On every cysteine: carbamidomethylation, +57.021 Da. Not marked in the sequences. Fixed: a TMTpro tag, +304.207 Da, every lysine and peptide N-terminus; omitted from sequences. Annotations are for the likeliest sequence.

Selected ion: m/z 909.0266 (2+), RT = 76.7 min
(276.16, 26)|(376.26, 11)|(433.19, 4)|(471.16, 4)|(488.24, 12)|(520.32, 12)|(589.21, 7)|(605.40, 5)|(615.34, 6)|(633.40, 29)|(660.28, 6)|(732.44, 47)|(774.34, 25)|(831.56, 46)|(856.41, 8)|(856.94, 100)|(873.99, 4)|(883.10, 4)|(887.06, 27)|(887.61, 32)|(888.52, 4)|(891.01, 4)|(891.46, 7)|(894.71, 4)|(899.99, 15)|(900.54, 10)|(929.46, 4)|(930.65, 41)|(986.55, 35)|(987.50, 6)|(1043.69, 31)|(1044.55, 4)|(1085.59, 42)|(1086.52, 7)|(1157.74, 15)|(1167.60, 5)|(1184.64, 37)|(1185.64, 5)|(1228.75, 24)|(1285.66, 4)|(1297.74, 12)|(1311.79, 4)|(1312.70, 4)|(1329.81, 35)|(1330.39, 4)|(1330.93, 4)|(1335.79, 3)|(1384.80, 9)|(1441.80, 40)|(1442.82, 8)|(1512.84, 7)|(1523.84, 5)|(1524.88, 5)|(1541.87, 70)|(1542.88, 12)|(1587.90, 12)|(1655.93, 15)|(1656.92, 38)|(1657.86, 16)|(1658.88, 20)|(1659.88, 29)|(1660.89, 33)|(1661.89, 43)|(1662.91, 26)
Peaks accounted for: {"y2 +TR": 276.16, "y4 +PD": 488.24, "y5 +T": 589.21, "y6 +A": 660.28, "y7 +N": 774.34, "y8 +I": 887.61, "y9 +V": 986.55, "y10 +V": 1085.59, "y11 +V": 1184.64, "y12 +L": 1297.74, "y13 +S": 1384.80, "y14 +G": 1441.80, "b1 +A": 376.26, "b2 +G": 433.19, "b3 +S": 520.32, "b4 +L": 633.40, "b5 +V": 732.44, "b6 +V": 831.56, "b7 +V": 930.65, "b8 +I": 1043.69, "b9 +N": 1157.74, "b10 +A": 1228.75, "b11 +T": 1329.81, "b13 +PD": 1541.87, "y4-NH3": 471.16, "y11-NH3": 1167.60, "b4-H2O": 615.34, "b11-H2O": 1311.79, "b11-NH3": 1312.70, "b13-H2O": 1523.84, "a4": 605.40, "parent-H2O++": 899.99, "y8 M+1": 888.52, "y9 M+1": 987.50, "b8 M+1": 1044.55, "y10 M+1": 1086.52, "y11 M+1": 1185.64, "y14 M+1": 1442.82, "b13 M+1": 1542.88}
Proposed sequence: AGSLVVVINATPDTR [99%]
Mods: only the fixed ones | Formula: C73[13C]7H138N20[15N]2O25 | Share of listed intensity explained: 63% | Bonds covered: 12 of 14 | Protein match: Neopullulanase / Maltodextrin glucosidase (KY5_2221c, A0A291Q692) | Observed mass: 1816.039 Da | Order not shown by the fragments: P12-D13, T14-R15

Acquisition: Origin (species): Streptomyces formicae. The peptides come from proteins digested with trypsin. The spectra come from Orbitrap Eclipse, and fragmentation was by CID. Fragment tolerance: 0.5 m/z.